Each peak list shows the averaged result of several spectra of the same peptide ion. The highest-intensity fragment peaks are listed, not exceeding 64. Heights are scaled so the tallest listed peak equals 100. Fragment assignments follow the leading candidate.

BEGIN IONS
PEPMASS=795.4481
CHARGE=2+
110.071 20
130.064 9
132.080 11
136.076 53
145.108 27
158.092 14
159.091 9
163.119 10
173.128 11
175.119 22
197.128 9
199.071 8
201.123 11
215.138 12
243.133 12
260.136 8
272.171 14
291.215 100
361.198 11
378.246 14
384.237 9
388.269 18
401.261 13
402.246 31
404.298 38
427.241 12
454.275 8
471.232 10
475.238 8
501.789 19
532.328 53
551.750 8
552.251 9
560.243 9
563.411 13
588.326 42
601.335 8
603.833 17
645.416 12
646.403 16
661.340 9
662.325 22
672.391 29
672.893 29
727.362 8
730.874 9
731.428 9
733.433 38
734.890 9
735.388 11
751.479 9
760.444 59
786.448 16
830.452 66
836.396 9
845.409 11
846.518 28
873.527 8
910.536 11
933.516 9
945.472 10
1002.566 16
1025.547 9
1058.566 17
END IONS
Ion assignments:
- y(6)+, 830.452
- b(4)+, 760.444
- b(2)+, 532.328
- y(4)+, 588.326
- tag ion, 145.108
- y(1)+, 175.119
- b(6)++, 501.789
- y(8)+, 1058.566
- b(6)+, 1002.566
- parent-H2O++, 786.448
- y(1)-NH3+, 158.092
- b(3)+, 645.416
- y(2)+, 361.198
- y(7)+, 945.472
- Imm-W, 159.091
- b(5)+, 873.527
- y(3)+, 475.238
Candidate sequences:
1. [iTRAQ4plex]-K[iTRAQ4plex]DIDLEINWR, 99%
Molecular formula: C66[13C]6H116N18[15N]2O20; Calculated monoisotopic mass: 1588.8817 Da; Intensity explained: 35%; Order taken from the database: K1-D2

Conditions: Sample from Plasmodium falciparum. Peptides were fragmented with HCD.